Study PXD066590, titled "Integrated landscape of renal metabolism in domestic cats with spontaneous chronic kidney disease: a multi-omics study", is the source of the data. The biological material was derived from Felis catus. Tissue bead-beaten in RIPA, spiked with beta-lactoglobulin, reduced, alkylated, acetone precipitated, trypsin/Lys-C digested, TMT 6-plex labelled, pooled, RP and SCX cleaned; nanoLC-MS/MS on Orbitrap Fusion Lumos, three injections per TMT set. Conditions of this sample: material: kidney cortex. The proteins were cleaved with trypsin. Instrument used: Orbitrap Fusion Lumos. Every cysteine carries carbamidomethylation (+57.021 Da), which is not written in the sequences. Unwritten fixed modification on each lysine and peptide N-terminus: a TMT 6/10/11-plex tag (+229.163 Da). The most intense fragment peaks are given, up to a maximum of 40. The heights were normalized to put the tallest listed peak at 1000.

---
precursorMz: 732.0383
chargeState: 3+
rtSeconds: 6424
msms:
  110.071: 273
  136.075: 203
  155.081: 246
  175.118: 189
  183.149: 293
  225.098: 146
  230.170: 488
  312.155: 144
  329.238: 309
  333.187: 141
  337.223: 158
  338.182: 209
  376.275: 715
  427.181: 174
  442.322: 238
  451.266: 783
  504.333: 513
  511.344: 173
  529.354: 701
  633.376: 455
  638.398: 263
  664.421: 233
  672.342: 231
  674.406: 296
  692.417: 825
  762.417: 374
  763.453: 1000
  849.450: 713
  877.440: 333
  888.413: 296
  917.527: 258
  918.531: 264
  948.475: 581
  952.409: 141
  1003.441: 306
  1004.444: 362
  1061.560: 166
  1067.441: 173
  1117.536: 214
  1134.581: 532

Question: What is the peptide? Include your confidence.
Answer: VLSYAPGPLDTDM[Oxidation]QQSAR
Match confidence: 99%

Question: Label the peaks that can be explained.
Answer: 175.118 [y1], 333.187 [y3], 952.409 [y8], 1067.441 [y9], 329.238 [b1], 442.322 [b2], 529.354 [b3], 692.417 [b4], 763.453 [b5], 917.527 [b7], 672.342 [y6-CH4SO], 888.413 [y8-CH4SO], 1003.441 [y9-CH4SO], 511.344 [b3-H2O], 674.406 [b4-H2O], 664.421 [a4], 136.075 [Y immonium], 230.170 [tag ion], 918.531 [b7 M+1], 1004.444 [y9-CH4SO M+1]